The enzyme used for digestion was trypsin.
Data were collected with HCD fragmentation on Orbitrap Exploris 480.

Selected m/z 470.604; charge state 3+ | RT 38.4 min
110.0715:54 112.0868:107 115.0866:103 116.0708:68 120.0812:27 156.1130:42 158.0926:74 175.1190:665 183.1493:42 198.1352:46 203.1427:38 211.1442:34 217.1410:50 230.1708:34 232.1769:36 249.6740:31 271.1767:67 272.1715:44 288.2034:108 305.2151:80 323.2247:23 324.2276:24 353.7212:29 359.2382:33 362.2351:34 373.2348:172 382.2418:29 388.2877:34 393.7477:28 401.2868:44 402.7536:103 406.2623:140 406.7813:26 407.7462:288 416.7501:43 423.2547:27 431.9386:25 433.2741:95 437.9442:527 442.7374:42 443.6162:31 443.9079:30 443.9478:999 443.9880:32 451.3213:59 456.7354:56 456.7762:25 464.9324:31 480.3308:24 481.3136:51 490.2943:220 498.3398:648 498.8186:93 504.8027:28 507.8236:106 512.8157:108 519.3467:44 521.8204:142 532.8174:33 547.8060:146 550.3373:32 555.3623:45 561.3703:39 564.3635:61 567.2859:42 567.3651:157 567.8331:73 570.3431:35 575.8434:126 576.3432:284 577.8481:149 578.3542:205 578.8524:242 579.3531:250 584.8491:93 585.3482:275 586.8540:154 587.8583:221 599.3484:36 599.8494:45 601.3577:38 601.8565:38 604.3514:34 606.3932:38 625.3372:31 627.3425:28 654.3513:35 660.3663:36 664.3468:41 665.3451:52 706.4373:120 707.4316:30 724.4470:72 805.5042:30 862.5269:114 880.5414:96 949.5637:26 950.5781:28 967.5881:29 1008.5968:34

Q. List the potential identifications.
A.
1) [TMTpro]-QGVRS[Phospho]PLLR	very high

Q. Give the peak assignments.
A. [(112.0868, "immonium R-NH3"), (158.0926, "y1-NH3"), (175.1190, "y1"), (249.6740, "y4++"), (271.1767, "y2-NH3"), (288.2034, "y2"), (305.2151, "tag ion"), (324.2276, "internal-PLL"), (362.2351, "y6-H3PO4++"), (373.2348, "b4++"), (401.2868, "y3"), (407.7462, "b5-H3PO4++"), (433.2741, "b1"), (437.9442, "parent-H3PO4+++"), (456.7354, "b5++"), (464.9324, "parent-NH3+++"), (480.3308, "y4-H2O"), (481.3136, "y4-NH3"), (490.2943, "b2"), (498.3398, "y4"), (512.8157, "b7-H3PO4++"), (561.3703, "a3"), (567.3651, "y5-H3PO4"), (665.3451, "y5")]

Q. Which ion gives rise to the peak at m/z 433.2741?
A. Ion: b1. m/z: 433.2741. Corresponds to the first residue (Q), charge 1+.

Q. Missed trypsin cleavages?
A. The chain stayed uncut after R4, which makes 1.

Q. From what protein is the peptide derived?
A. TBC1 domain family member 4 (TBC1D4, O60343), residues 662 to 670.

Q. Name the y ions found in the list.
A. y1, y2, y3, y4 and y5.